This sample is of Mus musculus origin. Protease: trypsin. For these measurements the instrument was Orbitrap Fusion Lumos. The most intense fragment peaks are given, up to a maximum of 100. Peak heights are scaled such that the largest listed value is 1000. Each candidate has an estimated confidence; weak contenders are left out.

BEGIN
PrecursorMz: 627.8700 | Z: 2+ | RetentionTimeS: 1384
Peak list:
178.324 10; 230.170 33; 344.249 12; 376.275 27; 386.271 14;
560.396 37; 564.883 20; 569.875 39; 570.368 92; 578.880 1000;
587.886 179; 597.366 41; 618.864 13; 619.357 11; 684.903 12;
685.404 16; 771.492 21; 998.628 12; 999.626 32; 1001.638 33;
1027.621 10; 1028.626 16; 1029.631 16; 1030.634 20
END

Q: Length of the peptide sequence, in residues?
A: Its length is 7 residues.

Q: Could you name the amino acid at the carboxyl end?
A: Lysine (K)

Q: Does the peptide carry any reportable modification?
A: Yes, it is modified: a TMT 6/10/11-plex tag on the N-terminus, phosphorylation on T4 and a TMT 6/10/11-plex tag on K7.

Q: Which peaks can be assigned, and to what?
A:
m/z 376.275: y1+
m/z 560.396: y3+
m/z 386.271: b1+
m/z 771.492: y6-H3PO4+
m/z 597.366: b4-H3PO4+
m/z 578.880: precursor-H3PO4++
m/z 618.864: precursor-H2O++
m/z 619.357: precursor-NH3++
m/z 230.170: whole tag

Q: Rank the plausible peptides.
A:
1. (+229.16)-RGAT(+79.97)AIK(+229.16), probability 95%